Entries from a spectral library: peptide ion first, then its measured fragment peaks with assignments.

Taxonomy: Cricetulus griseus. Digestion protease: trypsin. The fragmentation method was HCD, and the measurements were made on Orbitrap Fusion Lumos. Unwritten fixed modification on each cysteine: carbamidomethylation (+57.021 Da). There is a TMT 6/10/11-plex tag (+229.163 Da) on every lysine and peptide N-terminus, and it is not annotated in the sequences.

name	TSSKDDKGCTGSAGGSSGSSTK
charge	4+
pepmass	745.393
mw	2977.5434
| mass/charge | norm. int. | Ion |
| --- | --- | --- |
| 230.170 | 100 | intact tag |
| 564.356 | 90 | y(3) |
| 708.409 | 82 | y(5) |
| 477.324 | 71 | y(2) |
| 376.276 | 68 | y(1) |
| 795.441 | 58 | y(6) |
| 546.801 | 56 | b(6)^2 |
| 941.148 | 53 |  |
| 651.388 | 52 | y(4) |
| 699.700 | 47 | b(15)^3 |
| 996.516 | 45 | y(9) |
| 638.007 | 44 | b(12)^3 |
| 178.260 | 44 |  |
| 728.711 | 43 | b(16)^3 |
| 661.686 | 39 | b(13)^3 |
| 489.287 | 39 | b(5)^2 |
| 680.693 | 37 | b(14)^3 |
| 719.380 | 34 |  |
| 628.675 | 31 |  |
| 935.476 | 28 | y(16)-NH3^2 |
| 939.493 | 25 | y(8) |
| 943.985 | 24 | y(16)^2 |
| 741.141 | 23 | prec-NH3^4 |
| 757.722 | 23 | b(17)^3 |
| 1092.589 | 21 | b(6) |
| 940.813 | 21 |  |
| 748.390 | 21 |  |
| 776.729 | 21 | b(18)^3 |
| 1049.047 | 21 | b(15)^2 |
| 1335.662 | 21 |  |
| 652.353 | 20 |  |
| 770.725 | 20 |  |
| 956.506 | 19 | b(12)^2 |
| 882.474 | 18 | y(7) |
| 722.707 | 17 |  |
| 1067.552 | 17 | y(10) |
| 632.004 | 17 |  |
| 741.393 | 17 | prec-NH3^4 isotope |
| 736.388 | 17 |  |
| 1079.067 | 16 |  |
$$$$
Certainty: very strong

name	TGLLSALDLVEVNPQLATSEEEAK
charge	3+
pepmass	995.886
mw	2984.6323
| mass/charge | norm. int. | Ion |
| --- | --- | --- |
| 963.997 | 100 |  |
| 1000.588 | 89 | b(8) |
| 963.496 | 70 |  |
| 230.170 | 51 | intact tag |
| 564.315 | 42 |  |
| 1768.854 | 32 |  |
| 1113.673 | 31 | b(9) |
| 175.119 | 28 |  |
| 301.208 | 27 |  |
| 772.477 | 25 | b(6) |
| 273.213 | 22 |  |
| 1093.558 | 22 | y(8) |
| 178.263 | 21 |  |
| 614.408 | 21 | b(4) |
| 1022.521 | 20 | y(7) |
| 226.119 | 20 | int PQ |
| 1431.755 | 19 | y(11) |
| 1341.784 | 19 | b(11) |
| 701.440 | 18 | b(5) |
| 554.351 | 17 |  |
| 921.474 | 16 | y(6) |
| 1542.745 | 16 |  |
| 1625.782 | 15 |  |
| 376.277 | 15 | y(1) |
| 1212.741 | 15 | b(10) |
| 447.313 | 15 | y(2) |
| 441.266 | 14 |  |
| 1372.640 | 14 |  |
| 1362.676 | 13 |  |
| 1206.643 | 12 | y(9) |
| 705.399 | 11 | y(4) |
| 377.738 | 11 |  |
| 885.562 | 11 | b(7) |
| 962.994 | 11 |  |
| 120.081 | 11 |  |
| 526.356 | 10 |  |
| 576.356 | 10 | y(3) |
| 954.985 | 9 |  |
| 501.324 | 9 | b(3) |
| 229.118 | 9 | int LD |
$$$$
Certainty: very strong